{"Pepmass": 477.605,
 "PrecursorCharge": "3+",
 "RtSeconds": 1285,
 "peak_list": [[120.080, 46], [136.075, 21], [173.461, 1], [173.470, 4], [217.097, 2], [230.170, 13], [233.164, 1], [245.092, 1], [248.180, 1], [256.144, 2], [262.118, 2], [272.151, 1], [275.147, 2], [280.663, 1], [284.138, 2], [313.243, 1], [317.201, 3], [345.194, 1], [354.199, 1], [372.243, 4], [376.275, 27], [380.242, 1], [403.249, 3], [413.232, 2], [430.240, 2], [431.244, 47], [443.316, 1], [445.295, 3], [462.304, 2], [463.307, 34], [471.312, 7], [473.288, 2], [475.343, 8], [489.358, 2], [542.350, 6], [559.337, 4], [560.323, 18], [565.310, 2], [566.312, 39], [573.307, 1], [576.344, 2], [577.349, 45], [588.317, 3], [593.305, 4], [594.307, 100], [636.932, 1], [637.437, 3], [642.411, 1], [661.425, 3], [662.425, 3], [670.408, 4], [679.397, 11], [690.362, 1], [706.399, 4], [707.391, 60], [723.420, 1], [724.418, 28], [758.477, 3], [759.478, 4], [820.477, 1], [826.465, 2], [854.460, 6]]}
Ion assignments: 376.275 [y1], 463.307 [y2], 577.349 [y3], 724.418 [y4], 317.201 [b1], 431.244 [b2], 594.307 [b3], 707.391 [b4], 854.460 [b5], 445.295 [y2-H2O], 559.337 [y3-H2O], 560.323 [y3-NH3], 280.663 [y3-NH3²⁺], 354.199 [y4-NH3²⁺], 820.477 [y5-NH3], 413.232 [b2-H2O], 690.362 [b4-NH3], 403.249 [a2], 566.312 [a3], 679.397 [a4], 826.465 [a5], 262.118 [internal FN], 120.080 [imm F], 136.075 [imm Y], 230.170 [intact tag]
Putative peptide: [+229.1629]-SNYLFNSK[+229.1629] 0.99
Calculated mass: 1429.7971 Da
Explained intensity: 84%
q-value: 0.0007
Protein: NADH-ubiquinone oxidoreductase 78 kDa subunit, mitochondrial (CTHT_0005960, G0RYA1)
Location: 398-405
Protein's organism: Chaetomium thermophilum
Neutral mass: 1429.793 Da
Stretches of unproven order: none

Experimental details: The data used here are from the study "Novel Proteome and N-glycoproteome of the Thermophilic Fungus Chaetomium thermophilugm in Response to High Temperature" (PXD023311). Organism: Thermochaetoides thermophila. Sample details: strain: CGMCC 3.17990; material: mycelium; medium: CCM medium; time: 3 days growth; temperature: 30, 50 and 55 °C mixed in one TMT set; fraction: 5. Proteins were cut into peptides with trypsin. Run on Q Exactive Plus, fragmented with HCD.